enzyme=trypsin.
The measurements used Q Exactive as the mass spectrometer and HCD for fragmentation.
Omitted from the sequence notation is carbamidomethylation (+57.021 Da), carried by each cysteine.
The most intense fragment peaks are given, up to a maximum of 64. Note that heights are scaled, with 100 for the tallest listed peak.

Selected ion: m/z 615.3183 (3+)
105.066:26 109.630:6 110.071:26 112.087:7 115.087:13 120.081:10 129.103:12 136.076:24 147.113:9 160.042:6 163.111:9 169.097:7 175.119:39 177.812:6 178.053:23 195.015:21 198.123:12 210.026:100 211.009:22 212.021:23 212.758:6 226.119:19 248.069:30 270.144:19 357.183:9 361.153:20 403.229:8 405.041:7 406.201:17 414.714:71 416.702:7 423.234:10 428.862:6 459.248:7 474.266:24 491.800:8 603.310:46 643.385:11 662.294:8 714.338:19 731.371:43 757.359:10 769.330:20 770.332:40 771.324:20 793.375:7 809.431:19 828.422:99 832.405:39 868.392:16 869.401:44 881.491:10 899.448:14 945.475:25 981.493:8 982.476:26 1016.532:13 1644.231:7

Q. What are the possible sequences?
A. YLM[+15.9949]HTLGIAPQEAIDR (confidence 99%)

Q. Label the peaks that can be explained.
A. y1 175.119, y3 403.229, y4 474.266, y5 603.310, y6 731.371, y7 828.422, y7++ 414.714, y8 899.448, b5 662.294, b7 832.405, b7++ 416.702, b8 945.475, b9 1016.532, y6-NH3 714.338, y6-H2O++ 357.183, y7-NH3++ 406.201, b6-H2O 757.359, b8-CH4SO 881.491, int AP 169.097, int PQ-CO 198.123, int PQ 226.119, imm(H) 110.071, imm(R-NH3) 112.087, imm(Y) 136.076